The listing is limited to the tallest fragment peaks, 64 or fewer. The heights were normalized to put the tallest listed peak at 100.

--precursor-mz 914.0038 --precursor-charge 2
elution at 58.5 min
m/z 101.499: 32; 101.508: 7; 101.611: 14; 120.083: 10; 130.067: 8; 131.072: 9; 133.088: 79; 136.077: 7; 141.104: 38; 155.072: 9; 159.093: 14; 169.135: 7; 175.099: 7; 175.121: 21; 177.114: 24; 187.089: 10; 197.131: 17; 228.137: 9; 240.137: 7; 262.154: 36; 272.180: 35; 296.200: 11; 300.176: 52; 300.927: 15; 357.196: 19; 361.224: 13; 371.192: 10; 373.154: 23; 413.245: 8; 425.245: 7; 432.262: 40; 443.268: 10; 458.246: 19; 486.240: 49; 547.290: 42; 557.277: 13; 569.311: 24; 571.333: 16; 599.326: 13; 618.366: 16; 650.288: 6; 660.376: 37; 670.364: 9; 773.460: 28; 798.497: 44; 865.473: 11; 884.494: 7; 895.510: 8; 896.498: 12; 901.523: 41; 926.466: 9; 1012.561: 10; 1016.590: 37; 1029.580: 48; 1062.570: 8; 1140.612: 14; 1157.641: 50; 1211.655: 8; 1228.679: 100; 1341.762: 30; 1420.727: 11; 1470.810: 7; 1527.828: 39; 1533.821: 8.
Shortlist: {"LWGEIAQQQIIDAVSR": "confident, 99%"}
Modifications: none | Elemental formula: C81H131N23O25 | Theoretical neutral mass: 1825.9686 Da | Error: +13.3 ppm | Matched intensity: 60% | Bond coverage: 14 of 15 | Order taken from the database: L1-W2
Marked peaks:
mz,ion
159.093,imm W
175.121,y1
262.154,y2
272.180,a2
300.176,b2
357.196,b3
361.224,y3
373.154,internal-WGE
413.245,internal-IIDA
432.262,y4
458.246,a4
486.240,b4
547.290,y5
571.333,a5
599.326,b5
660.376,y6
670.364,b6
773.460,y7
884.494,y8-NH3
901.523,y8
1012.561,y9-NH3
1029.580,y9
1140.612,y10-NH3
1157.641,y10
1211.655,y11-NH3
1228.679,y11
1341.762,y12
1470.810,y13
1527.828,y14

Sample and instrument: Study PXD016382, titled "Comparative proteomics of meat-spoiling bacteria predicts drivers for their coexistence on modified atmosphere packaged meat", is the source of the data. Sample details: material: bacterial cells; medium: meat simulation medium; time: exponential growth phase. The peptides result from digestion with trypsin. The spectra come from Q Exactive HF-X, and fragmentation was by HCD.